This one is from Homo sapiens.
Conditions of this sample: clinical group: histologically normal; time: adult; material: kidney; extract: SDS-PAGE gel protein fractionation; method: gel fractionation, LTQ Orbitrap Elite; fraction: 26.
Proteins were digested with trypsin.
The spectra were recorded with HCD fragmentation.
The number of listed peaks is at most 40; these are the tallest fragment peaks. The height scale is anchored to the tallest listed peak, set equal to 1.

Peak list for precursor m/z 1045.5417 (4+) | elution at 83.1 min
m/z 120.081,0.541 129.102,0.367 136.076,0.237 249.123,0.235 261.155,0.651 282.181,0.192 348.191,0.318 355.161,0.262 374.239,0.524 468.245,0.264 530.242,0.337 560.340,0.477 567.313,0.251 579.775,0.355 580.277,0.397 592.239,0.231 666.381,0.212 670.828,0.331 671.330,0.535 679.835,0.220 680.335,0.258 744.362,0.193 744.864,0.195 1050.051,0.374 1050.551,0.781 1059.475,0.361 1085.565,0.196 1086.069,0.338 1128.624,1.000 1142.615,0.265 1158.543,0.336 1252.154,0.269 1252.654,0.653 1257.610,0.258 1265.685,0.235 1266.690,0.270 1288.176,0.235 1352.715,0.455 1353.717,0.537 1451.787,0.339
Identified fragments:
1128.624: y11
1050.551: y20++ isotope
1252.654: y24++ isotope
261.155: y2
120.081: Imm-F
1353.717: y13 isotope
671.330: b12-H2O++ isotope
374.239: y3
560.340: y5
1352.715: y13
580.277: b10++ isotope
1050.051: y20++
129.102: y1-H2O
1059.475: b9
579.775: b10++
1451.787: y14
1086.069: y21++ isotope
530.242: b9++
1158.543: b10
670.828: b12-H2O++
348.191: int(VTF)
1266.690: y12 isotope
1252.154: y24++
468.245: int(PEQL)
355.161: int(PEQ)
680.335: b12++ isotope
1257.610: b11
567.313: int(PEQLV)
136.076: Imm-Y
1265.685: y12
249.123: int(TF)
592.239: b5
679.835: b12++
666.381: int(PEQLVV)
1085.565: y21++
744.864: b13-H2O++ isotope
744.362: b13-H2O++
Best candidate: SEC(cam)SKPEQLVVTFVAGYIAGVFC(cam)AIVSHPADSVVSVLNK isolated at M+1, highly likely
PTMs: carbamidomethylation on C3 and carbamidomethylation on C23
Formula: C187H297N47O57S2
Explained intensity: 95%